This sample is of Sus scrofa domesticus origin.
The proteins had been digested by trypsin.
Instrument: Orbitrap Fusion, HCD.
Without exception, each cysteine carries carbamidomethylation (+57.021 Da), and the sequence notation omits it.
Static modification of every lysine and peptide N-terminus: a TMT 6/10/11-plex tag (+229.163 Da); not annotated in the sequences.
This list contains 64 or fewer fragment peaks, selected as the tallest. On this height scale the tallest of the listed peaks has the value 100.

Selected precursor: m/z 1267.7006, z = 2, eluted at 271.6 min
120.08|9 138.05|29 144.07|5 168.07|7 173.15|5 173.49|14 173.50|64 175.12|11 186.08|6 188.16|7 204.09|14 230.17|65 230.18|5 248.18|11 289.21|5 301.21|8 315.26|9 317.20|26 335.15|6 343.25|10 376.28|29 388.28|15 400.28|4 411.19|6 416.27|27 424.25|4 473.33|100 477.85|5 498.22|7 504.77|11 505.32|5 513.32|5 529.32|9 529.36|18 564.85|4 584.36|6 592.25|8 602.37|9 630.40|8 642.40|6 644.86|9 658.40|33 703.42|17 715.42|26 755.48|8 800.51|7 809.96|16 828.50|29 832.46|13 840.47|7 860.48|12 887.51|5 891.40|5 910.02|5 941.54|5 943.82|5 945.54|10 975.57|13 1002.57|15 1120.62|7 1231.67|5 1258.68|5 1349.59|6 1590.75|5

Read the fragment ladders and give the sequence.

The precursor sits at m/z 1267.7006 with charge 2+, so the neutral mass is 2533.387 Da.

Stepping through the y ions from the C-terminus, beginning from water plus a proton (19.018):
y1 376.28: +357.26 = K(+229.16)
y2 473.33: +97.05 = P
y3 602.37: +129.04 = E
y4 703.42: +101.05 = T
y5 832.46: +129.04 = E
y6 945.54: +113.08 = L/I
y7 1002.57: +57.03 = G
From the final y ion to the full peptide (MH+): 1531.82 = a gap, left open

We read the b series from the N-terminus, starting from a proton (1.007):
b1 317.20: +316.19 = S with the terminal +229.16
b2 416.27: +99.07 = V
b3 529.36: +113.09 = L/I
b4 658.40: +129.04 = E
b5 715.42: +57.02 = G
b6 828.50: +113.08 = L/I
b7 975.57: +147.07 = F

b 975.57 plus y 1002.57 differs from the neutral mass plus two protons by 557.26 = a gap, left open

These steps get as far as SVLEGLF[557.26]GLETEPK, leaving the gaps open. Mass does not tell L from I, so L stands for either.

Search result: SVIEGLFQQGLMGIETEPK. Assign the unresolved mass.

- QQGLM: calculated 557.263, observed 557.26
The peptide's calculated mass is 2533.387 Da.

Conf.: secure, 99%
Assignments: 120.08 -> immonium F, 230.17 -> cleaved tag, 289.21 -> a1, 317.20 -> b1, 376.28 -> y1, 388.28 -> a2, 416.27 -> b2, 473.33 -> y2, 529.36 -> b3, 584.36 -> y3-H2O, 602.37 -> y3, 630.40 -> a4, 658.40 -> b4, 703.42 -> y4, 715.42 -> b5, 800.51 -> a6, 828.50 -> b6, 832.46 -> y5, 945.54 -> y6, 975.57 -> b7, 1002.57 -> y7, 1258.68 -> precursor-H2O++